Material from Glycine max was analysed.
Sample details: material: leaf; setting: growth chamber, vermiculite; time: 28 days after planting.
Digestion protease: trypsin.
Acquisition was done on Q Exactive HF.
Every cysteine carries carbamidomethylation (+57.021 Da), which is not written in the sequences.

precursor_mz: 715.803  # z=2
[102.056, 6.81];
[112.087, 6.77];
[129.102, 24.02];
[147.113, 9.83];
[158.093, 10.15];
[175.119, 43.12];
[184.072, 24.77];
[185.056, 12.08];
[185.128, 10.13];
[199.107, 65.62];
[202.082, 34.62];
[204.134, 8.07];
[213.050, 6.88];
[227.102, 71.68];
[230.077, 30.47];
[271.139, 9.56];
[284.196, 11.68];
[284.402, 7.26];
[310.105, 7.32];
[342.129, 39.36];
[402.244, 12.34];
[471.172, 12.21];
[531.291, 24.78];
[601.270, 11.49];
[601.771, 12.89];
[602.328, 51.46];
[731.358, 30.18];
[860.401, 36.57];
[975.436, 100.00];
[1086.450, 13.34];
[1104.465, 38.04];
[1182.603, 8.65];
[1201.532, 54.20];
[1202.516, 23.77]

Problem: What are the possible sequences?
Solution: NDPEDEEAENIR (99%)

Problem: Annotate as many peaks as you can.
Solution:
102.056 → immonium E
112.087 → immonium R-NH3
158.093 → y1-NH3
175.119 → y1
199.107 → internal-PE-CO
202.082 → a2
213.050 → b2-NH3
227.102 → internal-PE
230.077 → b2
310.105 → b3-NH3
342.129 → internal-DPE
402.244 → y3
471.172 → internal-PEDE
531.291 → y4
601.270 → y10^2+
601.771 → y10^2+ M+1
602.328 → y5
731.358 → y6
860.401 → y7
975.436 → y8
1086.450 → y9-H2O
1104.465 → y9
1201.532 → y10

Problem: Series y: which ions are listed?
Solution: y1, y3, y4, y5, y6, y7, y8, y9 and y10.